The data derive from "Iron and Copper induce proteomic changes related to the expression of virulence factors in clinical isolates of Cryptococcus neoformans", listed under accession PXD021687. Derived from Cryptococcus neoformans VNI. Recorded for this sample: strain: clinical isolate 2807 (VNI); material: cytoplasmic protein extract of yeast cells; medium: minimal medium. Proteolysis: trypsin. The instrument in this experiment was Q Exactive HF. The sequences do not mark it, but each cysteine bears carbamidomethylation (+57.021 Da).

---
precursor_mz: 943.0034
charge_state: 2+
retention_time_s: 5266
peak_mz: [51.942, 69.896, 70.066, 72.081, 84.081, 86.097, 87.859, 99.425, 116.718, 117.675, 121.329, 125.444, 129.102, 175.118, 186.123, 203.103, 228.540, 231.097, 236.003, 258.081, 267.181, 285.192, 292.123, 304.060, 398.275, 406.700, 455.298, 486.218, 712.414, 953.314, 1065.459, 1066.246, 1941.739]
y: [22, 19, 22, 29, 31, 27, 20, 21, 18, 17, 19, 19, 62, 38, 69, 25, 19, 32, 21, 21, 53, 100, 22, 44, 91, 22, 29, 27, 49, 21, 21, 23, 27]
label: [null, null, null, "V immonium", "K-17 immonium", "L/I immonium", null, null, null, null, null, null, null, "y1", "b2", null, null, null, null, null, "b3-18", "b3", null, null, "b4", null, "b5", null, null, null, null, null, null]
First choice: GKVLGGSTALNYYTWVR 0.90
Mods: none | Molecular formula: C87H133N23O24 | Calculated mass: 1883.9894 Da | Error: +1.5 ppm | Share of listed intensity explained: 43% | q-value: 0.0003 | Measured neutral mass: 1883.992 Da